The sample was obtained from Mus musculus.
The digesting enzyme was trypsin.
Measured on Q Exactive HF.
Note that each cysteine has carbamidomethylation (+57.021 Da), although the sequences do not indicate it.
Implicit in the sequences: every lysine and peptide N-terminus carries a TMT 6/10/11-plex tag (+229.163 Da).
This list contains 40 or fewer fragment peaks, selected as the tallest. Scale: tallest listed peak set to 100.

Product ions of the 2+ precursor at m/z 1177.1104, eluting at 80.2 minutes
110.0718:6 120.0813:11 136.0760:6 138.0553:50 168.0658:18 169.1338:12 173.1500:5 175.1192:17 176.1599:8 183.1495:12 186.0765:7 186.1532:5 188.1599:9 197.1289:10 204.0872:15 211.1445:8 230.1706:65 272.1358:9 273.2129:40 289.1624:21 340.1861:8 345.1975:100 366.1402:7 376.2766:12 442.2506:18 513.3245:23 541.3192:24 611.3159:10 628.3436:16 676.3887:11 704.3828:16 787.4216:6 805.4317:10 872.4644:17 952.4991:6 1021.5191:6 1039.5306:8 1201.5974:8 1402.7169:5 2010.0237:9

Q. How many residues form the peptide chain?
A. The peptide is 18 residues long.

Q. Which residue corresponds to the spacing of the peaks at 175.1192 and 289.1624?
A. The residue mass of asparagine (N) is 114.0429, which matches the gap of 114.0432.

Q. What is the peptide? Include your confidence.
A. DPVYTFSISQNPFPIENR
Confidence: high
Other contenders: nothing close

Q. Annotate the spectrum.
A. 120.0813 is imm F, 136.0760 is imm Y, 169.1338 is internal PV-CO, 175.1192 is y1, 183.1495 is internal PI-CO, 197.1289 is internal PV, 211.1445 is internal PI, 230.1706 is intact tag, 272.1358 is y2-NH3, 289.1624 is y2, 340.1861 is internal PIE, 345.1975 is b1, 442.2506 is b2, 513.3245 is a3, 541.3192 is b3, 611.3159 is y5-NH3, 628.3436 is y5, 676.3887 is a4, 704.3828 is b4, 787.4216 is b5-H2O, 805.4317 is b5, 872.4644 is y7, 952.4991 is b6, 1021.5191 is b7-H2O, 1039.5306 is b7, 1201.5974 is y10